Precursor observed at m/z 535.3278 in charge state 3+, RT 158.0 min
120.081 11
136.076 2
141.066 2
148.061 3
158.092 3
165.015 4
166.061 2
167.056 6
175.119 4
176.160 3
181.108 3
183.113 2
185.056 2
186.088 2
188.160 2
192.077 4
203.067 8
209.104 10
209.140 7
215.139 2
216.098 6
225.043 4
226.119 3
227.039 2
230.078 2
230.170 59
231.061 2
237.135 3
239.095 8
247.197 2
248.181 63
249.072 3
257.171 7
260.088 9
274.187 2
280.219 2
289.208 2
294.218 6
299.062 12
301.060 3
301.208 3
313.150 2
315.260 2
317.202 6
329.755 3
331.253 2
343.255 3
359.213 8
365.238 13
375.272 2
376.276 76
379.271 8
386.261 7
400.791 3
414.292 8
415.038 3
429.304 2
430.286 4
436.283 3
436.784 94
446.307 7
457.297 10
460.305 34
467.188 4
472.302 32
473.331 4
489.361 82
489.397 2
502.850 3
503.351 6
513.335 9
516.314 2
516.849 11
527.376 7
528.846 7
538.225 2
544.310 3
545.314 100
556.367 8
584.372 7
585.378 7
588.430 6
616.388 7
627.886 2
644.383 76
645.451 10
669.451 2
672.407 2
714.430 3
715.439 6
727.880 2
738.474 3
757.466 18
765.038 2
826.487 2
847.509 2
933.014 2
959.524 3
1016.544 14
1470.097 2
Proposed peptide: (+229.16)-SLDVLSDGVLK(+229.16) [very strong, 99%]
Calculated mass: 1602.9598 Da | Bonds covered: 9 of 10 | Organism: Homo sapiens | Neutral mass: 1602.962 Da | Order not fixed by the main ion series: S6-D7
Peaks accounted for:
y1 376.28
y2 489.36
y3 588.43
y4 645.45
y6 847.51
b1 317.20
b2 430.29
b3 545.31
b4 644.38
b5 757.47
b7 959.52
b8 1016.54
b6-H2O 826.49
a1 289.21
a4 616.39
internal SDG 260.09
whole tag 230.17

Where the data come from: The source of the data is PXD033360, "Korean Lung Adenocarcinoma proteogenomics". The biological source of the sample is Homo sapiens. Recorded for this sample: material: lung tissue; clinical group: never-smoker lung adenocarcinoma without EGFR or ALK alteration; extract: tryptic peptides, high-pH reversed-phase fraction, global proteome; fraction: 3. Peptides were generated by digestion with trypsin. The measurements used Q Exactive as the mass spectrometer and HCD for fragmentation.